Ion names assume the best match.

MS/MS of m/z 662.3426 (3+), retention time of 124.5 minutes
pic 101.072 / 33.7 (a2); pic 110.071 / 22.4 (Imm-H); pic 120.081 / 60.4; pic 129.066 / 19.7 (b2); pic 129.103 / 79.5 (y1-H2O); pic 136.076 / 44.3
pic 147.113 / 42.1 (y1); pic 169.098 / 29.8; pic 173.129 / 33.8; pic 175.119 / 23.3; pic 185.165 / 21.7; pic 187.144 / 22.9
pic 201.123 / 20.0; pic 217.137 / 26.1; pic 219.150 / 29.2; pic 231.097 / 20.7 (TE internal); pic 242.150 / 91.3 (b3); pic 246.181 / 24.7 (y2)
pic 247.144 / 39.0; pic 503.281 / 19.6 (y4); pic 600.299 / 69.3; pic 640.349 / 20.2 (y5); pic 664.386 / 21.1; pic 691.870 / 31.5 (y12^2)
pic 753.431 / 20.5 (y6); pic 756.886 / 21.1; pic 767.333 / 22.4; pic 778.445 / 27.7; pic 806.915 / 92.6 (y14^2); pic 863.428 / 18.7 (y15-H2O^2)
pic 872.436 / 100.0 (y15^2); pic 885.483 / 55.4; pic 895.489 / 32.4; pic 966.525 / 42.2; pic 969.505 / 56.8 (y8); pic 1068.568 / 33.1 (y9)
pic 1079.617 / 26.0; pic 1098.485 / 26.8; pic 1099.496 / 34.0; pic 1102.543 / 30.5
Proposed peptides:
* GAIMTEADKVSELHQEVK (prob. 99%)
Mods: none; Intensity explained: 49%; Protein: Protein kinase C and casein kinase substrate in neurons protein 1 (PACSIN1, Q9BY11); Protein positions: 85-102; Observed mass: 1984.006 Da; Termini: one end was not made by the enzyme

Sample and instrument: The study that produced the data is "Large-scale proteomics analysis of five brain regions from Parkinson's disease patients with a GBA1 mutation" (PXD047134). The biological source of the sample is Homo sapiens. The sample: material: brain tissue; clinical group: idiopathic Parkinson's disease. The digest was prepared with trypsin. Mass spectrometer: Q Exactive HF. Fragmentation method: HCD.